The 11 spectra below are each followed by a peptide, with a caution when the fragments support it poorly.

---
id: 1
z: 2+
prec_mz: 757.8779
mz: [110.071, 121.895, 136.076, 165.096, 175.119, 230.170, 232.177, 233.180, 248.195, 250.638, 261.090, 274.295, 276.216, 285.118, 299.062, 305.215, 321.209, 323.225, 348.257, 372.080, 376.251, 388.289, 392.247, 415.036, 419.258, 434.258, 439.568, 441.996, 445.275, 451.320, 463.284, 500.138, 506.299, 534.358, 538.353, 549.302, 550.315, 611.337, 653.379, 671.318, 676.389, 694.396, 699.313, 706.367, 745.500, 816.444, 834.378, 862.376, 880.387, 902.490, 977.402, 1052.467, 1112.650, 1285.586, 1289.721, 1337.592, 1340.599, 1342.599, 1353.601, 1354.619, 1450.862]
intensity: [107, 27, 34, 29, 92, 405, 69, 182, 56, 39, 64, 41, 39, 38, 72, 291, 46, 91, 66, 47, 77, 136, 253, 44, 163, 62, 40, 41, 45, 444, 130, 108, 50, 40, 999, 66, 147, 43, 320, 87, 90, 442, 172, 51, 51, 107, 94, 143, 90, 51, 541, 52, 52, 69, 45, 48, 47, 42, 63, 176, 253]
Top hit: [+304.2071]-SASC[+45.9877]YN[+0.9840]SK[+304.2071], very likely
Measured neutral mass: 1513.741 Da
Fragment assignments: Y immonium (136.076), cleaved tag (305.215), b1 (392.247), b2-H2O (445.275), y1 (451.320), b2 (463.284), y2 (538.353), b3 (550.315), y3 (653.379), a4 (671.318), b4 (699.313), y4 (816.444), a5 (834.378), b5 (862.376), b6 (977.402), y6 (1052.467)

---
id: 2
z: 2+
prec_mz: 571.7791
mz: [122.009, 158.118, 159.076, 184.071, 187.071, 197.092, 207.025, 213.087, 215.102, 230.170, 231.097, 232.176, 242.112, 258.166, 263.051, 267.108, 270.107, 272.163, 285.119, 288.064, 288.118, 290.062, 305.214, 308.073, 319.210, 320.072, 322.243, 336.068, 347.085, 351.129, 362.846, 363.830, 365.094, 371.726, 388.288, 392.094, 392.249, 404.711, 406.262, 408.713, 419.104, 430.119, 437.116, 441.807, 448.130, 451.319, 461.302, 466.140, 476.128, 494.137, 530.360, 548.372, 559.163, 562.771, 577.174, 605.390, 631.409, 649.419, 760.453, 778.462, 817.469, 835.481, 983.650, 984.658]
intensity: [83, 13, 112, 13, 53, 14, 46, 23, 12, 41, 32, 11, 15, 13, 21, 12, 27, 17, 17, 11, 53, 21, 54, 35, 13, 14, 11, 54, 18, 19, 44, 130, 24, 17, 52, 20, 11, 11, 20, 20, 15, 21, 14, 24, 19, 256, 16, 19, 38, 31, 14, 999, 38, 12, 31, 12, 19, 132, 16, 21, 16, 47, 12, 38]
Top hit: TGC[+45.9877]GETPK[+304.2071], very likely
Measured neutral mass: 1141.544 Da
Fragment assignments: b2 (159.076), internal GE (187.071), internal GC[+45.9877] (207.025), internal ET-H2O (213.087), internal ET (231.097), internal GET-H2O (270.107), internal GET (288.118), b3-H2O (290.062), cleaved tag (305.214), b3 (308.073), internal C[+45.9877]GE (336.068), b4-H2O (347.085), b4 (365.094), internal C[+45.9877]GET (437.116), y1 (451.319), a5 (466.140), b5-H2O (476.128), b5 (494.137), y2-H2O (530.360), y2 (548.372), parent-H2O²⁺ (562.771), b6-H2O (577.174), y3-H2O (631.409), y3 (649.419), y4-H2O (760.453), y4 (778.462), y5-H2O (817.469), y5 (835.481)

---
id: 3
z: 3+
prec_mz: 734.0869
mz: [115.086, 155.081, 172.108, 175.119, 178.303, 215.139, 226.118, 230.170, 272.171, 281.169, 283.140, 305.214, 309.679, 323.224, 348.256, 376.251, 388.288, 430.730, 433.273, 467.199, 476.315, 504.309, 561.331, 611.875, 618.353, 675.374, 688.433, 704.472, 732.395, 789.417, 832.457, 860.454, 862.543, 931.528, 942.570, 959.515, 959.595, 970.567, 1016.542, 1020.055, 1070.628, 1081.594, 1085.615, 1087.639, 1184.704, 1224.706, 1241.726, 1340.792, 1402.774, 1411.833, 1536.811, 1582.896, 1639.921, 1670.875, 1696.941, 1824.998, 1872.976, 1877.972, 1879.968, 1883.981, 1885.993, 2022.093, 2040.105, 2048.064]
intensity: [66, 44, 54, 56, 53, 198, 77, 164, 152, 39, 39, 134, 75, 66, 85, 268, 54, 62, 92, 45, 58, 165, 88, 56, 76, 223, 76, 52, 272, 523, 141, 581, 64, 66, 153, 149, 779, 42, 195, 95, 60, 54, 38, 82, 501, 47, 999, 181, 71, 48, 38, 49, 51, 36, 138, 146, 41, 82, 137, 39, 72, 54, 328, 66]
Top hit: [+304.2071]-AGAGGGGGAVGPQPSAK[+304.2071]PR, near certain
Elemental formula: C82[13C]14H160N26[15N]4O28; Measured neutral mass: 2199.239 Da
Fragment assignments: internal GP (155.081), y1 (175.119), internal PQ (226.118), y2 (272.171), internal GPQ (283.140), cleaved tag (305.214), a1 (348.256), b1 (376.251), b2 (433.273), a3 (476.315), b3 (504.309), b4 (561.331), b5 (618.353), b6 (675.374), internal PSAK[+304.2071] (688.433), y3 (704.472), b7 (732.395), b8 (789.417), a9 (832.457), b9 (860.454), y5 (862.543), a10 (931.528), y6-NH3 (942.570), b10 (959.515), y6 (959.595), b11 (1016.542), y7-NH3 (1070.628), y8 (1184.704), y9-NH3 (1224.706), y9 (1241.726), y10 (1340.792), y11 (1411.833), y14 (1582.896), y15 (1639.921), y16 (1696.941), y18 (1824.998)

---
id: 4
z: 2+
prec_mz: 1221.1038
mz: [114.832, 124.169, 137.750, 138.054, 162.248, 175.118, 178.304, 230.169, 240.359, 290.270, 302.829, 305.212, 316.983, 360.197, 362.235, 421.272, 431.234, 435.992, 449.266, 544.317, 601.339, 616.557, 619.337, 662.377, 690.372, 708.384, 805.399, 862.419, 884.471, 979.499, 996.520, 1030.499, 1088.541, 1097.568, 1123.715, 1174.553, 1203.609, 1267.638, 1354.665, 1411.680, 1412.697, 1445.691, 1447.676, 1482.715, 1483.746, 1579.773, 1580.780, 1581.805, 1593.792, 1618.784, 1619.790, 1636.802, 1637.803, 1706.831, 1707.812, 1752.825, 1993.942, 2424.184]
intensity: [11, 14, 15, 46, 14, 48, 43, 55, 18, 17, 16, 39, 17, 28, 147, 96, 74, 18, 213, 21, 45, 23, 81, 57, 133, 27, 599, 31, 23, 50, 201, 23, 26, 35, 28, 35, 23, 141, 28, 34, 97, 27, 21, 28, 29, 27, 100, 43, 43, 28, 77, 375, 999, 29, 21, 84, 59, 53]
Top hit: [+304.2071]-GSP[+15.9949]GADGPAGSP[+15.9949]GTP[+15.9949]GPQGIAGQR, likely
Measured neutral mass: 2440.193 Da
Fragment assignments: y1 (175.118), cleaved tag (305.212), y3 (360.197), b1 (362.235), a2 (421.272), y4 (431.234), b2 (449.266), y5 (544.317), y6 (601.339), b4 (619.337), a5 (662.377), b5 (690.372), b6 (805.399), b7 (862.419), y10-NH3 (979.499), y10 (996.520), b9 (1030.499), y11 (1097.568), b11 (1174.553), y13 (1267.638), y14 (1354.665), y15 (1411.680), b14 (1445.691), y16 (1482.715), y17 (1579.773), y18-H2O (1618.784), y18-NH3 (1619.790), y18 (1636.802), b20-NH3 (1993.942)

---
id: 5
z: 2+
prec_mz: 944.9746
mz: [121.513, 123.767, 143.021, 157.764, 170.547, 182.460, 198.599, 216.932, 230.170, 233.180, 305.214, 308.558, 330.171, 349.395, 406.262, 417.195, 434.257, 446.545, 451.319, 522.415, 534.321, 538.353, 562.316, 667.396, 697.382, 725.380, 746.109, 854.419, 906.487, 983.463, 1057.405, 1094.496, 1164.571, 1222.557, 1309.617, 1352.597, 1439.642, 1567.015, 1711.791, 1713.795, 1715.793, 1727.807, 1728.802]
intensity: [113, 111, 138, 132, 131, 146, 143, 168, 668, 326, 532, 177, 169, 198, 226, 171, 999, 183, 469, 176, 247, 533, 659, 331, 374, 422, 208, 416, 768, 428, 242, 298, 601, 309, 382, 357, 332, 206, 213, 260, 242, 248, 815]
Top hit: [+304.2071]-EQYEEE[-18.0106]QESK[+304.2071], very likely
Elemental formula: C69[13C]14H127N15[15N]4O30; Measured neutral mass: 1887.935 Da
Fragment assignments: cleaved tag (305.214), a1 (406.262), b1 (434.257), y1 (451.319), a2 (534.321), y2 (538.353), b2 (562.316), y3 (667.396), a3 (697.382), b3 (725.380), b4 (854.419), y5 (906.487), b5 (983.463), b6 (1094.496), y7 (1164.571), b7 (1222.557), y8-H2O (1309.617)

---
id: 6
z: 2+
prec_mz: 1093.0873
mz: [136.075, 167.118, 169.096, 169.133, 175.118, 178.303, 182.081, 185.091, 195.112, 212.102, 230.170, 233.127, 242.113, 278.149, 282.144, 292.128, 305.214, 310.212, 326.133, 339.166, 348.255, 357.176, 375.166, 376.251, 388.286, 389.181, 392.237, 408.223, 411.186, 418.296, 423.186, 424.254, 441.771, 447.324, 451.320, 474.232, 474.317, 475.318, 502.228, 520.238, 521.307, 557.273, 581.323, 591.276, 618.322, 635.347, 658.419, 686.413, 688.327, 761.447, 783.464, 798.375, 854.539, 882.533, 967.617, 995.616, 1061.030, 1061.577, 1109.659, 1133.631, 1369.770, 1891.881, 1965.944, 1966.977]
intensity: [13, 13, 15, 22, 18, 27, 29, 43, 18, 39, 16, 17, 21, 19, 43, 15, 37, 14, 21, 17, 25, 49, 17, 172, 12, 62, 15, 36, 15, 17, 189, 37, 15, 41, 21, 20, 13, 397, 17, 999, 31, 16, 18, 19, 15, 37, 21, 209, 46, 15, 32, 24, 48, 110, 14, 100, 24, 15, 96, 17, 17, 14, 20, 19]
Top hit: [+304.2071]-AVPNPVINPYQPAPPSGY, near certain
Elemental formula: C96[13C]7H154N22[15N]2O28; Measured neutral mass: 2184.160 Da
Fragment assignments: Y immonium (136.075), internal PP-CO (167.118), internal PA (169.096), y1 (182.081), internal PS (185.091), internal PP (195.112), internal PN (212.102), internal PSG (242.113), internal PPS (282.144), internal YQ (292.128), cleaved tag (305.214), internal PVI (310.212), y3 (326.133), internal PPSG (339.166), a1 (348.255), internal NPY (375.166), b1 (376.251), internal PYQ (389.181), internal VPNP (408.223), y4 (423.186), internal NPVI (424.254), a2 (447.324), b2 (475.318), y5-H2O (502.228), y5 (520.238), internal PNPVI (521.307), internal PYQPA (557.273), y6 (591.276), internal PNPVIN (635.347), a4 (658.419), b4 (686.413), y7 (688.327), b5 (783.464), y8-H2O (798.375), a6 (854.539), b6 (882.533), a7 (967.617), b7 (995.616), b8 (1109.659), b10 (1369.770)

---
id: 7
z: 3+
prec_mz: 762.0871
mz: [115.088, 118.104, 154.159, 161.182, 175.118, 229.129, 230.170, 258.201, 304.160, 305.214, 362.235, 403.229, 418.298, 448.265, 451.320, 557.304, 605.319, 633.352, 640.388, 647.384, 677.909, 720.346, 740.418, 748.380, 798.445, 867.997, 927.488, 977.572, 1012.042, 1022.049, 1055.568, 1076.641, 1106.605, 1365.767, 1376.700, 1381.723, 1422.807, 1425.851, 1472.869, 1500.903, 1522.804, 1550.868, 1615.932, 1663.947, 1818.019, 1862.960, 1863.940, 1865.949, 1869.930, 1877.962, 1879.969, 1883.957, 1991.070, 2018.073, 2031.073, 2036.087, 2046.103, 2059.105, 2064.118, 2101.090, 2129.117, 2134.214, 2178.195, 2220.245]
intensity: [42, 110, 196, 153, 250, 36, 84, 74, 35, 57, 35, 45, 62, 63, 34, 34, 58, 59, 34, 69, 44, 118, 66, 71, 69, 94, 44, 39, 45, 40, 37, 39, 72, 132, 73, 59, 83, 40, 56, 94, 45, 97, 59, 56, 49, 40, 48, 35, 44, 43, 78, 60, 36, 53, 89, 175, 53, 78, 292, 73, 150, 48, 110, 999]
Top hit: [+304.2071]-GQE[+14.0157]DLK[+304.2071]EQLAM[+15.9949]VER, very likely
Elemental formula: C85[13C]14H168N22[15N]4O32S; Measured neutral mass: 2283.239 Da
Fragment assignments: y1 (175.118), y2 (304.160), cleaved tag (305.214), b1 (362.235), y3 (403.229), y5-CH4SO (557.304), b3 (633.352), b6²⁺ (647.384), b4 (748.380), y7-CH4SO (798.445), b10²⁺ (867.997), y8-CH4SO (927.488), b13²⁺ (1055.568), b7 (1422.807), y10-CH4SO (1472.869), b8 (1550.868), b9 (1663.947), b11-CH4SO (1818.019)

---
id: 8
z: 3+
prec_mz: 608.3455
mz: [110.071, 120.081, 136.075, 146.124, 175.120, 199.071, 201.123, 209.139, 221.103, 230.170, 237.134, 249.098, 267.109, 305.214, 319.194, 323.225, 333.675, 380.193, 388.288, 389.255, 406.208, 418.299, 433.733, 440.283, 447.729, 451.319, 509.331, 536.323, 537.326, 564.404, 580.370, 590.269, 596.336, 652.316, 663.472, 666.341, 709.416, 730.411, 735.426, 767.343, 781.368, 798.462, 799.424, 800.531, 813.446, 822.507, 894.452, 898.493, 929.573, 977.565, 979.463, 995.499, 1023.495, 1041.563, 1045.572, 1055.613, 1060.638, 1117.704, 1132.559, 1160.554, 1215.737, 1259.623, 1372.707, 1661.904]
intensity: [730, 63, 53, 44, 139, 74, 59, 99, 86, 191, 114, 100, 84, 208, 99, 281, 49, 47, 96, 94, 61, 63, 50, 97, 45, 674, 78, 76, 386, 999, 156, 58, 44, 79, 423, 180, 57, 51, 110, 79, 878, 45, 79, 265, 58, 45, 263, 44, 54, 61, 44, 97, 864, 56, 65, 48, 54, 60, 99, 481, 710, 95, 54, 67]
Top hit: [+304.2071]-TN[-17.0265]YDIEHVIK[+304.2071], likely
Measured neutral mass: 1822.015 Da
Fragment assignments: H immonium (110.071), Y immonium (136.075), internal HV-CO (209.139), internal HV (237.134), internal EH-H2O (249.098), internal EH (267.109), cleaved tag (305.214), internal IEH (380.193), y1 (451.319), y2 (564.404), y3 (663.472), b3 (666.341), b4 (781.368), y4 (800.531), b5 (894.452), y5 (929.573), a6 (995.499), b6 (1023.495), a7 (1132.559), b7 (1160.554), b8 (1259.623), b9 (1372.707)

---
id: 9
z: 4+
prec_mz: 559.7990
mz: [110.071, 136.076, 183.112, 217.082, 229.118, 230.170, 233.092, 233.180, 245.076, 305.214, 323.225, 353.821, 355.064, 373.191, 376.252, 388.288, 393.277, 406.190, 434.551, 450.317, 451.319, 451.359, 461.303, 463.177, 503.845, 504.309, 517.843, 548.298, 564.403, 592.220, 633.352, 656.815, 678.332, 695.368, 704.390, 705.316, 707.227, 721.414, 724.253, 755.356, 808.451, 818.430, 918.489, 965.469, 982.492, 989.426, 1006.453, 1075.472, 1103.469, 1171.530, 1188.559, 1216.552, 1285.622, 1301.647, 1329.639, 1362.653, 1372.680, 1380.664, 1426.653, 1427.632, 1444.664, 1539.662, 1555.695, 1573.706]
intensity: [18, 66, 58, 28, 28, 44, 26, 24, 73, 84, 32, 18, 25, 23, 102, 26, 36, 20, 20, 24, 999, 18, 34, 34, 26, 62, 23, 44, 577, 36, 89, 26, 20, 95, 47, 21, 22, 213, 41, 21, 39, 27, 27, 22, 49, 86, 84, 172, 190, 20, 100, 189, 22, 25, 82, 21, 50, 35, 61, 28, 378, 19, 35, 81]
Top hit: unidentified
Measured neutral mass: 2235.167 Da

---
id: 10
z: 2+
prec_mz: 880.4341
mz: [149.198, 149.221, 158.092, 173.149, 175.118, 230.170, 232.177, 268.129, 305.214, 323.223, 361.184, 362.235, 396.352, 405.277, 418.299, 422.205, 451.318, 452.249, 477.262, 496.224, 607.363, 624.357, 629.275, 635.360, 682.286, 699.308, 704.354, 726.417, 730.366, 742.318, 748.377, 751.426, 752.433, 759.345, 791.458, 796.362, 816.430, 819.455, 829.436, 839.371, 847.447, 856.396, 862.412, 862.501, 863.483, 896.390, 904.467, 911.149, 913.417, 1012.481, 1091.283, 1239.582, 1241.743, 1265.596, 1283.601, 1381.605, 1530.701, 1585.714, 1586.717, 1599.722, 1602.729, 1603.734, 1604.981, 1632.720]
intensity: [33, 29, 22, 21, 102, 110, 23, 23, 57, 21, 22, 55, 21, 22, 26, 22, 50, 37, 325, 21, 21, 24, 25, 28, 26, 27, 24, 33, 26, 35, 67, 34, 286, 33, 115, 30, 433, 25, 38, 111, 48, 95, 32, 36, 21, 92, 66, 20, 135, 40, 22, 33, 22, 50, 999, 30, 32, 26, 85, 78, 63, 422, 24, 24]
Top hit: [+304.2071]-GDP[+15.9949]GTVGPP[+15.9949]GPMGER, toss-up; or [+304.2071]-GDP[+15.9949]GTVGPPGPM[+15.9949]GER, long shot
The peaks do not settle the modification site.
Measured neutral mass: 1758.854 Da
Fragment assignments for the first candidate: y1-NH3 (158.092), y1 (175.118), internal GPP[+15.9949] (268.129), cleaved tag (305.214), y3 (361.184), b1 (362.235), b2 (477.262), internal PP[+15.9949]GPM (496.224), y6-NH3 (629.275), b5-H2O (730.366), y7-NH3 (742.318), b5 (748.377), y7 (759.345), a6 (819.455), b6-H2O (829.436), y8-NH3 (839.371), b6 (847.447), y8 (856.396), y9-NH3 (896.390), b7 (904.467), y9 (913.417), y10 (1012.481), y13-H2O (1265.596), y13 (1283.601), y14-NH3 (1381.605)

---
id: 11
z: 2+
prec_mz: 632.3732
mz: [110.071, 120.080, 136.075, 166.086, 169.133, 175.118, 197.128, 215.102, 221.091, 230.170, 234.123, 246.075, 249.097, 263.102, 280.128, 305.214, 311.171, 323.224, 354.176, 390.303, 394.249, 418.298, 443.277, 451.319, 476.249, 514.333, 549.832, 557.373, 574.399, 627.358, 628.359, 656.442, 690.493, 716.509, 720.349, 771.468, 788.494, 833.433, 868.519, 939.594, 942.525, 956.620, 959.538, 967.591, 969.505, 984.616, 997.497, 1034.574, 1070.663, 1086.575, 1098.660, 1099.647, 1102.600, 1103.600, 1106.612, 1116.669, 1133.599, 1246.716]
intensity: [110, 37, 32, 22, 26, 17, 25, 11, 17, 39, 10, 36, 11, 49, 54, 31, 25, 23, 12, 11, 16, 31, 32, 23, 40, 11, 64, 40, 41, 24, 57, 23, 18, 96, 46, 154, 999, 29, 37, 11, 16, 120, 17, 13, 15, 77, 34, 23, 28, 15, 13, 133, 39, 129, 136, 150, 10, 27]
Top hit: [+304.2071]-LRVDPVNF, near certain
Elemental formula: C52[13C]7H95N13[15N]2O15; Measured neutral mass: 1262.732 Da
Fragment assignments: F immonium (120.080), y1 (166.086), internal PV-CO (169.133), internal PV (197.128), internal VD (215.102), y2-NH3 (263.102), y2 (280.128), cleaved tag (305.214), internal PVN (311.171), a1 (390.303), b1 (418.298), b5²⁺ (443.277), y4 (476.249), b7²⁺ (549.832), b2-NH3 (557.373), b2 (574.399), b3-NH3 (656.442), b4-NH3 (771.468), b4 (788.494), b5-NH3 (868.519), a6 (956.620), b6-NH3 (967.591), b6 (984.616), a7 (1070.663), b7 (1098.660)

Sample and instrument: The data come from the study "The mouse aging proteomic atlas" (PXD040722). Sample species: Mus musculus. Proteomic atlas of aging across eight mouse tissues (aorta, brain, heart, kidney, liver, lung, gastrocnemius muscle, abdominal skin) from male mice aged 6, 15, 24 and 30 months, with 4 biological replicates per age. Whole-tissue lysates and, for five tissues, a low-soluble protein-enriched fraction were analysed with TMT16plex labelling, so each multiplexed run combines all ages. Enzyme used for proteolysis: trypsin. Instrument: Orbitrap Fusion Lumos.